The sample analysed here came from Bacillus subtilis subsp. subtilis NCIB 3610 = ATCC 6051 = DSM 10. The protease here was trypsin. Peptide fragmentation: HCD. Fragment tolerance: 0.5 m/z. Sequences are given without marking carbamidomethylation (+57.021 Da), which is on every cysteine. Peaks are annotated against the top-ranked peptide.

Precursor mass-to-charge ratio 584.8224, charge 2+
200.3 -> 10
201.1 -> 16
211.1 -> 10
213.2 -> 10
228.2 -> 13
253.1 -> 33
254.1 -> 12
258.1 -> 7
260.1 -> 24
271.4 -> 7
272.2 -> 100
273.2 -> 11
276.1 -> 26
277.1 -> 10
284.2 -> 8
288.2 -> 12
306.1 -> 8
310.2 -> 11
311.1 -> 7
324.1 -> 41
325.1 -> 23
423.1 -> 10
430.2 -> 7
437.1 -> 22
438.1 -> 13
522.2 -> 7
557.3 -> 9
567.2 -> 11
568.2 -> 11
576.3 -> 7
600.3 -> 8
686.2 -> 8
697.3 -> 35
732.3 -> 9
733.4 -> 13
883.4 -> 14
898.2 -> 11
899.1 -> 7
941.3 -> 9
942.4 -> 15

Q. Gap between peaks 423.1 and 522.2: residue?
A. The spacing of 99.1 matches valine (V), whose residue mass is 99.1.

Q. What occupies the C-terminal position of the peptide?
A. It is glutamate (E).

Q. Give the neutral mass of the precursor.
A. 1167.630 Da, where the mass equals 2 times (m/z − 1.00728).

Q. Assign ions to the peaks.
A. 276.1 [y2]; 423.1 [y3]; 522.2 [y4]; 732.3 [y6]; 253.1 [b2]; 324.1 [b3]; 437.1 [b4]; 258.1 [y2-H2O]; 306.1 [b3-H2O]

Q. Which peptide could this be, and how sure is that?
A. DHAIPLVFKE
Probability: 99%